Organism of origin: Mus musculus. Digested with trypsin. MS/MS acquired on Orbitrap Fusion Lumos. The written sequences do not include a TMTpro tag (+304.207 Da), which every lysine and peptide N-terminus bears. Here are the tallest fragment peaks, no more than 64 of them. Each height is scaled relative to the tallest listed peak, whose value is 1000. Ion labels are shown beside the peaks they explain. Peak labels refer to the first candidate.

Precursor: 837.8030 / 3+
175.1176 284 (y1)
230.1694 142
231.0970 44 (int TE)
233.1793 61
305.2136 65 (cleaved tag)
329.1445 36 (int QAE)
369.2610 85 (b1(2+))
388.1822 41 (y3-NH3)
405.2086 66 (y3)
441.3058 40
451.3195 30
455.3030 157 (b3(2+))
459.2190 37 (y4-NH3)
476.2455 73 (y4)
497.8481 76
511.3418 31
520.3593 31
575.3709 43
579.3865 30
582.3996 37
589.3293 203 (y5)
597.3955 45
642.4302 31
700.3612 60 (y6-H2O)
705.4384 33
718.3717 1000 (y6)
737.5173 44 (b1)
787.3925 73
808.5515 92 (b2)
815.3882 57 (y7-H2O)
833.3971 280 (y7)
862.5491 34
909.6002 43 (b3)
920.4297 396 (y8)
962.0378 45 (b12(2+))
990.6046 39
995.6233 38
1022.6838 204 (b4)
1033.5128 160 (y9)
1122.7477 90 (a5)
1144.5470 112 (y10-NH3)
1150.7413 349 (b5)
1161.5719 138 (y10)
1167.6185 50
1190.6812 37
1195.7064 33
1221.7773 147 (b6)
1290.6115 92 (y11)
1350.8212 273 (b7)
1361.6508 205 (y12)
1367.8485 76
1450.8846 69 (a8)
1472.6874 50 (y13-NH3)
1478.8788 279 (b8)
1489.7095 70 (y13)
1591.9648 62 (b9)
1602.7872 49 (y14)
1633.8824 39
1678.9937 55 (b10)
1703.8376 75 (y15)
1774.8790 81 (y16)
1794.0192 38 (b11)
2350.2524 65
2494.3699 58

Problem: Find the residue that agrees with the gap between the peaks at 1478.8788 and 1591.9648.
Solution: A gap of 113.0860 fits leucine or isoleucine (L/I), residue mass 113.0841.

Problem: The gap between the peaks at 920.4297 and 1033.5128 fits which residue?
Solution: A residue mass of 113.0841, that of leucine or isoleucine (L/I), matches the observed gap of 113.0831.

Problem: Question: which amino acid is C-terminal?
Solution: The residue is arginine (R).

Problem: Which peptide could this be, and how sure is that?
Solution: KATLQAEQLSN(deam)ELATER
Confidence: 99%
Alternative assignments: none found